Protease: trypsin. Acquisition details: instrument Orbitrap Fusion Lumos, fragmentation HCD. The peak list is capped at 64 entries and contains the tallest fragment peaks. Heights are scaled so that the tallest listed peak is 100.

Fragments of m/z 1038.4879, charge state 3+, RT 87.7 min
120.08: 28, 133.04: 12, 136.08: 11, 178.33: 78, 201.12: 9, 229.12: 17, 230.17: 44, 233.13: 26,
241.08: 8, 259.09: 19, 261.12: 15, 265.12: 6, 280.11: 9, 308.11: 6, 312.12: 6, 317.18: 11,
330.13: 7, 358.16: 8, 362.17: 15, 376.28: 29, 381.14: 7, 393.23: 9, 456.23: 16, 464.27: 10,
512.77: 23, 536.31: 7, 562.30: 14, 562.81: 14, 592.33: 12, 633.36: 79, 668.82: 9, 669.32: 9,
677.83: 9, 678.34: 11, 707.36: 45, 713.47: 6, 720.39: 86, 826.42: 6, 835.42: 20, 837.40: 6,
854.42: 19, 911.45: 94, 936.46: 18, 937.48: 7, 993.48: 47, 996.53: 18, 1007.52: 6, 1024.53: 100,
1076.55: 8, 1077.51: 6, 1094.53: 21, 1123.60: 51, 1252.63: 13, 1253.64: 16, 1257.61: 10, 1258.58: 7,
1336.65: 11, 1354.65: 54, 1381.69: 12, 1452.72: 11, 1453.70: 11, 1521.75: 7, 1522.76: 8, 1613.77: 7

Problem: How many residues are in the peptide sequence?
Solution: 23 amino acid residues.

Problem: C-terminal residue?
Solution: K, that is, lysine.

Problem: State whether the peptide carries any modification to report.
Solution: Yep: a TMT 6/10/11-plex tag on the N-terminus, carbamidomethylation on C12, carbamidomethylation on C22 and a TMT 6/10/11-plex tag on K23.

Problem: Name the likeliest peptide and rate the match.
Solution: [TMT6plex]-YAQDFGLVEEAC[Carbamidomethyl]FPYTGTDSPC[Carbamidomethyl]K[TMT6plex] [0.99]

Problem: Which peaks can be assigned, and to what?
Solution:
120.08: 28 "Imm-F", 133.04: 12 "Imm-C(cam)", 136.08: 11 "Imm-Y", 178.33: 78 "unassigned", 201.12: 9 "int VE-28", 229.12: 17 "int VE", 230.17: 44 "intact tag", 233.13: 26 "int PY-28",
241.08: 8 "int EE-18", 259.09: 19 "int EE", 261.12: 15 "int PY", 265.12: 6 "int YT", 280.11: 9 "unassigned", 308.11: 6 "unassigned", 312.12: 6 "int EEA-18", 317.18: 11 "y3^2",
330.13: 7 "int EEA", 358.16: 8 "int VEE", 362.17: 15 "int PYT", 376.28: 29 "y1", 381.14: 7 "unassigned", 393.23: 9 "b1", 456.23: 16 "unassigned", 464.27: 10 "b2",
512.77: 23 "unassigned", 536.31: 7 "y2", 562.30: 14 "unassigned", 562.81: 14 "unassigned", 592.33: 12 "b3", 633.36: 79 "y3", 668.82: 9 "y10-18^2", 669.32: 9 "y10-18^2 M+1",
677.83: 9 "y10^2", 678.34: 11 "unassigned", 707.36: 45 "b4", 713.47: 6 "unassigned", 720.39: 86 "y4", 826.42: 6 "unassigned", 835.42: 20 "y5", 837.40: 6 "b5-17",
854.42: 19 "b5", 911.45: 94 "b6", 936.46: 18 "y6", 937.48: 7 "unassigned", 993.48: 47 "y7", 996.53: 18 "a7", 1007.52: 6 "unassigned", 1024.53: 100 "b7",
1076.55: 8 "unassigned", 1077.51: 6 "y8-17", 1094.53: 21 "y8", 1123.60: 51 "b8", 1252.63: 13 "b9", 1253.64: 16 "b9 M+1", 1257.61: 10 "y9", 1258.58: 7 "unassigned",
1336.65: 11 "y10-18", 1354.65: 54 "y10", 1381.69: 12 "b10", 1452.72: 11 "b11", 1453.70: 11 "unassigned", 1521.75: 7 "unassigned", 1522.76: 8 "unassigned", 1613.77: 7 "unassigned"

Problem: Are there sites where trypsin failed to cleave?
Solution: There are none.

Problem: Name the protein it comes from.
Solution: Dipeptidyl peptidase 1 (CTSC, P53634), residues 310 to 332.

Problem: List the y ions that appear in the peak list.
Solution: y1, y2, y3, y4, y5, y6, y7, y8, y9 and y10.